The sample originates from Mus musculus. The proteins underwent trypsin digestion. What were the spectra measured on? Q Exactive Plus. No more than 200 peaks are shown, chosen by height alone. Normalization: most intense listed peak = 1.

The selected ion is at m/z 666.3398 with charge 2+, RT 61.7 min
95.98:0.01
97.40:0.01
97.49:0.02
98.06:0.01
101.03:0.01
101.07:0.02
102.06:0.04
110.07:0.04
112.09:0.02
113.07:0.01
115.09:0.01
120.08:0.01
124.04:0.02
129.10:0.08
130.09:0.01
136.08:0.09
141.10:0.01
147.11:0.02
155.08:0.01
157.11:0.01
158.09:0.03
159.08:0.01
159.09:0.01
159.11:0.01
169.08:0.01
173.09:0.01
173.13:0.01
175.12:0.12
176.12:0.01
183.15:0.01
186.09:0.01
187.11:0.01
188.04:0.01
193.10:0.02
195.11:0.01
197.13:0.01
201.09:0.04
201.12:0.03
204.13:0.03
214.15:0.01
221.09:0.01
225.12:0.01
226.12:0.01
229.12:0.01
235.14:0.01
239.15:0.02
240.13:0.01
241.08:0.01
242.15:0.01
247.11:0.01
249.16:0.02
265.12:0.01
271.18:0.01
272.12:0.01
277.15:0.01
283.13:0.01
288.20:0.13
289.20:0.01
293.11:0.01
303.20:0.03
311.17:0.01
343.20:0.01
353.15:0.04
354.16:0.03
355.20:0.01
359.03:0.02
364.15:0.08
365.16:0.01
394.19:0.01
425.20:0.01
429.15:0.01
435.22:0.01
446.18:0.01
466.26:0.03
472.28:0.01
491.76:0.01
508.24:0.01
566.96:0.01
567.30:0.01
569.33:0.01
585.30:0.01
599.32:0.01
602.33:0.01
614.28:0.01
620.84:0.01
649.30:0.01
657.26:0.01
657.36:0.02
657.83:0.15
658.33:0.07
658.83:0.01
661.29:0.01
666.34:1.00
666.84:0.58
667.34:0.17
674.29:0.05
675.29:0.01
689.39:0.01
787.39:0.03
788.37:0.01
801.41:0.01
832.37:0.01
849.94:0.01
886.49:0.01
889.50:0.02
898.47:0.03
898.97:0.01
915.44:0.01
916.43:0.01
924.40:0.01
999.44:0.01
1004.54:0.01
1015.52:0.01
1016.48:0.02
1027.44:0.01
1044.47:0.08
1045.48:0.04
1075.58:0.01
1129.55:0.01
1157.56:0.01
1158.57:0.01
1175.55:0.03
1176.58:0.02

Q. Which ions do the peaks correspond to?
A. y1+ 175.12; y2+ 288.20; y7+ 886.49; y8+ 1015.52; y9+ 1175.55; b3+ 446.18; b5+ 674.29; b6+ 787.39; b6++ 394.19; b7+ 915.44; b8+ 1044.47; b9+ 1157.56; y1-H2O+ 157.11; y1-NH3+ 158.09; y2-NH3+ 271.18; b3-NH3+ 429.15; b5-NH3+ 657.26; b8-NH3+ 1027.44; a8+ 1016.48; prec-NH3++ 657.83; prec++ 666.34; Q immonium 101.07; E immonium 102.06; R-NH3 immonium 112.09; y1-NH3+ isotope 159.09; y1+ isotope 176.12; y2+ isotope 289.20; prec-NH3++ isotope 658.33; prec-NH3++ 2nd isotope 658.83; prec++ isotope 666.84; prec++ 2nd isotope 667.34; b8+ isotope 1045.48; b9+ isotope 1158.57

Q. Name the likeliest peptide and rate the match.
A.
#1 RC(+57.02)EVELQELR, 0.99